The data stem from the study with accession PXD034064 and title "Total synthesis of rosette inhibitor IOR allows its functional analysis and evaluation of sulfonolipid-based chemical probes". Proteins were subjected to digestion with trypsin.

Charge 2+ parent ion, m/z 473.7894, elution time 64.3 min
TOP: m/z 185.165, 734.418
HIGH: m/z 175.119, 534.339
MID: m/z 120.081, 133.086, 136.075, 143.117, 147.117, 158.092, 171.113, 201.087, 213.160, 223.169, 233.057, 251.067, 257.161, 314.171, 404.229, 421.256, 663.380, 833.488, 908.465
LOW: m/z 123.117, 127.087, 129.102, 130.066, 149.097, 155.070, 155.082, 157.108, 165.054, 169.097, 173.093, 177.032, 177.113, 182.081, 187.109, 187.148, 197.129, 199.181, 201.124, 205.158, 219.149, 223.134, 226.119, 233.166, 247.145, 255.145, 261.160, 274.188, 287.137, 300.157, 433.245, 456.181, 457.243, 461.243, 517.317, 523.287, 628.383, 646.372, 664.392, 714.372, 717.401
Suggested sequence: LVAELFVR
Probability: 99%
Formula: C45H75N11O11
Calculated monoisotopic mass: 945.5648 Da
Mass error: -0.5 ppm
Share of listed intensity explained: 73%
Backbone bonds with an ion: 7 of 7
Protein: PCI domain-containing protein (PTSG_10905, F2URC3)
Location: 337-344
Protein's organism: Salpingoeca rosetta
Precursor neutral mass: 945.564 Da
Residues the ladder does not order: none
Matched peaks:
ion	m/z
y6	734.418
a2	185.165
y1	175.119
y4	534.339
b2	213.160
Imm-F	120.081
y5	663.380
y7	833.488
int AEL	314.171
int AE	201.087
y3	421.256
int VA	171.113
y2-NH3	257.161
y3-NH3	404.229
y1-NH3	158.092
int VA-CO	143.117
int FV	247.145
int VAE	300.157
int AE-CO	173.093
int LF	261.160
int FV-CO	219.149
y2	274.188
int LF-CO	233.166
y4-NH3	517.317
y1-H2O	157.108